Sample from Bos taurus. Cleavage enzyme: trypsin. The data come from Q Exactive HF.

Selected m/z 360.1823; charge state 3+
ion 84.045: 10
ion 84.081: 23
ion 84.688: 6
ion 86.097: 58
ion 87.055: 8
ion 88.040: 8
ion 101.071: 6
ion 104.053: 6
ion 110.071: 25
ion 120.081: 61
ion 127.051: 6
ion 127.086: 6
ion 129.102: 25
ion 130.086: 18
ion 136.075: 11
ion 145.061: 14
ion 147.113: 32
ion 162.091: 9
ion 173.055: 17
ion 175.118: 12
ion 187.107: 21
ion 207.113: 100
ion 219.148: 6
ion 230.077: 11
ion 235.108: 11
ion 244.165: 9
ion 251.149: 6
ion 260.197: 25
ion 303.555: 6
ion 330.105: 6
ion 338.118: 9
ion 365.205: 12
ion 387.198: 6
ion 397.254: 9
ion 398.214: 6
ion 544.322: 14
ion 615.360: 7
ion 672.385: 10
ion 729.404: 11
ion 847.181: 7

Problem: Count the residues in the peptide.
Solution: The peptide is 10 residues long.

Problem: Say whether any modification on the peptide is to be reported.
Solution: No, none to report.

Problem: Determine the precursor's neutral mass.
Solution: The m/z less the proton mass (1.00728), all multiplied by 3, is 1077.525 Da.

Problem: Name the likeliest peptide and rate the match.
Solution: SFDGGAFHLK - confident

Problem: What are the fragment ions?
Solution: 84.081 K-NH3 immonium, 86.097 L/I immonium, 88.040 D immonium, 110.071 H immonium, 120.081 F immonium, 129.102 y1-H2O, 130.086 y1-NH3, 145.061 internal DG-CO, 147.113 y1, 173.055 internal DG, 207.113 a2, 230.077 internal DGG, 235.108 b2, 251.149 internal HL, 260.197 y2, 365.205 y7++, 397.254 y3, 544.322 y4, 615.360 y5, 672.385 y6, 729.404 y7

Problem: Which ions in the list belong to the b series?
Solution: b2.

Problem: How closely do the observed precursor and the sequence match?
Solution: The theoretical m/z is 360.1821, which gives an error of +0.7 ppm.

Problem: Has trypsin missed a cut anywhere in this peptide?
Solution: No, none.

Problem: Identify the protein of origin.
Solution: Hydroxyproline dehydrogenase (PRODH2, A6QQ74), residues 23 to 32.